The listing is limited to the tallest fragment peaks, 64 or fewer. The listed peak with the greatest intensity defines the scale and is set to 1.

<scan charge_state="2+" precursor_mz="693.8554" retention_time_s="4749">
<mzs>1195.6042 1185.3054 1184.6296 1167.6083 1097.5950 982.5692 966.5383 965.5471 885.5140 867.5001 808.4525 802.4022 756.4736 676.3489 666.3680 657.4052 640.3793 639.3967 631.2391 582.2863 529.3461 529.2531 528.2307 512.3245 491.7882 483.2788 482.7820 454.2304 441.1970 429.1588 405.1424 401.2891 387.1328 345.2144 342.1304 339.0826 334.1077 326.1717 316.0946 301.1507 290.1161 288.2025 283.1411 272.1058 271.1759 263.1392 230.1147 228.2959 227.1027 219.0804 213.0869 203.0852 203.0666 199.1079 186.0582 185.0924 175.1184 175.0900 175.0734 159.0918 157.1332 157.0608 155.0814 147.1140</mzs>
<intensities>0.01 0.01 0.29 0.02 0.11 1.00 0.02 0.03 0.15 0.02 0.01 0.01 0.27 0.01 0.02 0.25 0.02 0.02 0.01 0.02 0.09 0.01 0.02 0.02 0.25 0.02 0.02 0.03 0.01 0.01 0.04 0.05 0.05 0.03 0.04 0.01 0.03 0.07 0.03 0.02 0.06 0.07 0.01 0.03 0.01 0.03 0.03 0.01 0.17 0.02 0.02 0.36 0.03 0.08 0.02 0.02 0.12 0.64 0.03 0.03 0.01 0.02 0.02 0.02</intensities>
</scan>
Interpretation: AMSDPEVQQILR (0.99)
PTMs: none | Monoisotopic mass: 1385.6973 Da | Precursor error: -0.8 ppm | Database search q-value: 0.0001 | Species: Bombyx mori | Observed mass: 1385.696 Da
Fragment assignments: y1 +R at 175.1184; y2 +L at 288.2025; y3 +I at 401.2891; y4 +Q at 529.3461; y5 +Q at 657.4052; y6 +V at 756.4736; y7 +E at 885.5140; y8 +P at 982.5692; y8²⁺ at 491.7882; y9 +D at 1097.5950; y10 +S at 1184.6296; b2 +AM at 203.0852; b3 +S at 290.1161; b4 +D at 405.1424; b6 +PE at 631.2391; y2-NH3 at 271.1759; y4-NH3 at 512.3245; y5-NH3 at 640.3793; y7-H2O at 867.5001; y8-NH3 at 965.5471; y8-H2O²⁺ at 482.7820; y8-NH3²⁺ at 483.2788; y10-NH3 at 1167.6083; b3-H2O at 272.1058; b4-H2O at 387.1328; a2 at 175.0900; internal SD-CO at 175.0734; internal DP-CO at 185.0924; internal PE-CO at 199.1079; internal SD at 203.0666; internal DP at 213.0869; internal MS at 219.0804; internal PE at 227.1027; internal MSD-H2O at 316.0946; internal PEV at 326.1717; internal MSD at 334.1077; internal DPE at 342.1304; internal SDPE at 429.1588; internal DPEV at 441.1970; internal PEVQ at 454.2304; internal PEVQQ at 582.2863

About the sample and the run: The sample was sourced from Bombyx mori. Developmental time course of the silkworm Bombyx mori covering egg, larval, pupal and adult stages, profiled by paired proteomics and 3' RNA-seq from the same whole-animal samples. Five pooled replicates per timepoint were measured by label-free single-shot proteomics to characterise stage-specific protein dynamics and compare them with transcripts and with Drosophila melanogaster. Conditions of this sample: material: whole animal; time: egg, freshly laid (white); stage: egg. Proteolysis was carried out with trypsin. The peptide ions were fragmented by HCD; the mass spectrometer was Orbitrap Exploris 480.